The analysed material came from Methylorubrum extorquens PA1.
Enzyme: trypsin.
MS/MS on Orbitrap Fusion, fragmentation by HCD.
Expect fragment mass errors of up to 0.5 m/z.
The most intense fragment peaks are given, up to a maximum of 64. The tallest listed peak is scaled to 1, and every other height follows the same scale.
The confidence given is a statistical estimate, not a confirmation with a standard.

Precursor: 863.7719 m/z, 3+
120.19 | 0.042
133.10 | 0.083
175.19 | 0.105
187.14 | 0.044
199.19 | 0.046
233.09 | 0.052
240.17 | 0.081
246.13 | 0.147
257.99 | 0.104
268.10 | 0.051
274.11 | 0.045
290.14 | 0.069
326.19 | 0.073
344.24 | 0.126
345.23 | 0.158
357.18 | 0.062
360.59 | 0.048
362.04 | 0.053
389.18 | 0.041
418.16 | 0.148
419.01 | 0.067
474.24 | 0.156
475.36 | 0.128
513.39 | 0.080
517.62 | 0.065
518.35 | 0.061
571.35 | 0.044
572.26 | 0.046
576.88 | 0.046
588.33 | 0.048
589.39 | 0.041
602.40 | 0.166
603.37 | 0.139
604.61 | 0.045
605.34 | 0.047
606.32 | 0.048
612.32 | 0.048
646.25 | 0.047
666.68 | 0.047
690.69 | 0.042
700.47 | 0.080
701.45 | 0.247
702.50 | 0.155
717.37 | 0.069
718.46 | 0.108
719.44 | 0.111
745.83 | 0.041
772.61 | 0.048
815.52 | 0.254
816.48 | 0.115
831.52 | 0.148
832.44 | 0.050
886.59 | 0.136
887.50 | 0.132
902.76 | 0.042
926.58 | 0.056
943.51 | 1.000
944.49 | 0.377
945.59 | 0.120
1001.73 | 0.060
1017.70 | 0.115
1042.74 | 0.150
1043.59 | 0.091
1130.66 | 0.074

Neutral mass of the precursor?
2588.294 Da = 3 × (m/z − 1.00728).

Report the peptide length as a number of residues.
Residues: 23.

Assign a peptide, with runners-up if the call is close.
ITFINEIADLC(+57.02)EQVGANVQEVAR
How sure: 0.99

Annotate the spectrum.
175.19 y1 +R, 246.13 y2 +A, 345.23 y3 +V, 474.24 y4 +E, 602.40 y5 +Q, 701.45 y6 +V, 815.52 y7 +N, 886.59 y8 +A, 943.51 y9 +G, 1042.74 y10 +V, 718.46 b6, 831.52 b7 +I, 1017.70 b9 +AD, 1130.66 b10 +L, 926.58 y9-NH3, 576.88 y11-H2O++, 344.24 b3-H2O, 571.35 b5-H2O, 700.47 b6-H2O, 187.14 a2, 120.19 imm. F, 816.48 y7 isotope, 832.44 b7 isotope, 944.49 y9 isotope, 1043.59 y10 isotope

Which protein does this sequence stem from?
UDP-glucose 6-dehydrogenase (BK022_05820, A0A1S1P9W5), residues 218 to 240; it is shared, with other genes numbering 3.

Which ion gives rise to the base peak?
The m/z 943.51 peak is y9, meaning the last 9 residues (GANVQEVAR), charge 1+.